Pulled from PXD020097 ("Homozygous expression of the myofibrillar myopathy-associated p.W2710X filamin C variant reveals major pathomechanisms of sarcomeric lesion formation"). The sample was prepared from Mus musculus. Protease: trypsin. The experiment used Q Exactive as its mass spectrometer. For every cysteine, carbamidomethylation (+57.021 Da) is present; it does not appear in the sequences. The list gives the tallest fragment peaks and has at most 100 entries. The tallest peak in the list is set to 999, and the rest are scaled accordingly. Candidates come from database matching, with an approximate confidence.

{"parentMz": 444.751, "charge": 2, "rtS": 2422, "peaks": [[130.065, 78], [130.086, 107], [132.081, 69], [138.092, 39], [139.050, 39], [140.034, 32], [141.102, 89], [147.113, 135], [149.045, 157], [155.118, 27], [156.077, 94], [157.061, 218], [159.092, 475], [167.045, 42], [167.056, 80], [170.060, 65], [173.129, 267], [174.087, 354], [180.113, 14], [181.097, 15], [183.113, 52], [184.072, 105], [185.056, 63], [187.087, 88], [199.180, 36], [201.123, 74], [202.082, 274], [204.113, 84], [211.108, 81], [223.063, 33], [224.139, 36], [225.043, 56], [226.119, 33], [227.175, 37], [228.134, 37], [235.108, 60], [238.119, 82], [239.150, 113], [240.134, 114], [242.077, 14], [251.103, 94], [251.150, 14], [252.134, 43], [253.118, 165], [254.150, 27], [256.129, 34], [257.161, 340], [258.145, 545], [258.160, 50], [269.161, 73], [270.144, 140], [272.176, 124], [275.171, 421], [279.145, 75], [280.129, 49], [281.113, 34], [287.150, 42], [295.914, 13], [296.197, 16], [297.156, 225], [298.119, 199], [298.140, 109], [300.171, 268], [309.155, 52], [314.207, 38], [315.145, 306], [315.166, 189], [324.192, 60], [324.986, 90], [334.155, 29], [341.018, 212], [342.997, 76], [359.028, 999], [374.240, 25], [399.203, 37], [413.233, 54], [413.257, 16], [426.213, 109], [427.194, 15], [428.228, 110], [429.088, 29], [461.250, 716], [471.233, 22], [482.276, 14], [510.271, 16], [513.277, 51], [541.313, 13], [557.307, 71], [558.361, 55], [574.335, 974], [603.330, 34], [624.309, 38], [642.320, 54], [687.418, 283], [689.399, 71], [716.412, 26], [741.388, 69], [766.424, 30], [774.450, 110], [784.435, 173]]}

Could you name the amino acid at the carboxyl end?
It is lysine (K).

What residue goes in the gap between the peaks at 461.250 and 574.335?
It works out to 113.085, which fits leucine or isoleucine (L/I) (residue mass 113.084).

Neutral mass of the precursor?
887.487 Da, from (m/z − 1.00728) × 2.

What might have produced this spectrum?
NSILWQK, 99%

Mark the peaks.
130.09 y_1-NH3; 147.11 y_1; 159.09 immonium W; 173.13 internal SI-CO; 174.09 a_2; 183.11 internal SI-H2O; 184.07 b_2-H2O; 185.06 b_2-NH3; 199.18 internal IL-CO; 201.12 internal SI; 202.08 b_2; 227.18 internal IL; 257.16 y_2-H2O; 258.15 y_2-NH3; 272.18 internal LW-CO; 275.17 y_2; 287.15 internal WQ-CO; 296.20 internal SIL-H2O; 297.16 b_3-H2O; 298.14 b_3-NH3; 300.17 internal LW; 314.21 internal SIL; 315.15 internal WQ; 315.17 b_3; 413.26 internal ILW; 428.23 internal LWQ; 461.25 y_3; 541.31 internal ILWQ; 557.31 y_4-NH3; 574.34 y_4; 687.42 y_5; 774.45 y_6

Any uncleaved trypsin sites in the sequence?
There are none.

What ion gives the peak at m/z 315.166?
The peak at m/z 315.166 is assigned to b_3, which represents the first 3 residues (NSI), charge 1+.